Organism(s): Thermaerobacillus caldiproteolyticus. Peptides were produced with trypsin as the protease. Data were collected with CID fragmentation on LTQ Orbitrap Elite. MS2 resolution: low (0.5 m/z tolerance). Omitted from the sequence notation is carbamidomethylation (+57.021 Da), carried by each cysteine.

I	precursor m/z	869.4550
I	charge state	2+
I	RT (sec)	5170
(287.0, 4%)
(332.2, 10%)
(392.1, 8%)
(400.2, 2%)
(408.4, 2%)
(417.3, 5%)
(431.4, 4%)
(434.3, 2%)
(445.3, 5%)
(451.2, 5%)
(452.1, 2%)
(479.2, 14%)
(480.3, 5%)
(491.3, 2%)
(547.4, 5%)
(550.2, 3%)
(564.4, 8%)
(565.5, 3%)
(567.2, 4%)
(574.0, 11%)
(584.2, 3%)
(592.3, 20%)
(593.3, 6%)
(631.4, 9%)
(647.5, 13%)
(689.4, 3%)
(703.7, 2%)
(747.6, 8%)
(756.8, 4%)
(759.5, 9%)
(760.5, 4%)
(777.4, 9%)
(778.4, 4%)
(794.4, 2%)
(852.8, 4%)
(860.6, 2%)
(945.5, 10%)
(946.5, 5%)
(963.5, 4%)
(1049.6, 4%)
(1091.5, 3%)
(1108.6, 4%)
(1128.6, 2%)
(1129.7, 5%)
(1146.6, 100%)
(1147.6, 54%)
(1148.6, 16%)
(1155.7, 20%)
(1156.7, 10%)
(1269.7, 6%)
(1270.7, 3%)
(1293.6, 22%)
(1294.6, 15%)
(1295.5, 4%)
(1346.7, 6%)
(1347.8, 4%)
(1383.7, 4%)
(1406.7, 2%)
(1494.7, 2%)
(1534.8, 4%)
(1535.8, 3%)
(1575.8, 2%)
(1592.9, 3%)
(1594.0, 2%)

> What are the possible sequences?
IAFIFPGQGSQTVGMGK
Probability correct: 0.99

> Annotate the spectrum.
392.1 y4
491.3 y5
1049.6 y11
1146.6 y12
574.0 y12^2+
1293.6 y13
647.5 y13^2+
1406.7 y14
777.4 y15^2+
332.2 b3
445.3 b4
689.4 b6
1346.7 b13
1534.8 b15
417.3 a4
564.4 a5
592.3 y6 or b5
860.6 precursor-H2O^2+
1147.6 y12 isotope
1294.6 y13 isotope
1347.8 b13 isotope

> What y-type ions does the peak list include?
y4, y5, y11, y12, y13, y14 and y15.

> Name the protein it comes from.
Malonyl CoA-acyl carrier protein transacylase (HNR31_000796, A0A7W0BWZ6), residues 4 to 20.

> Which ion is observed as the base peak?
m/z 1146.6 represents y12, namely the last 12 residues (PGQGSQTVGMGK), charge 1+.

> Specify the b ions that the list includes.
b3, b4, b6, b13 and b15.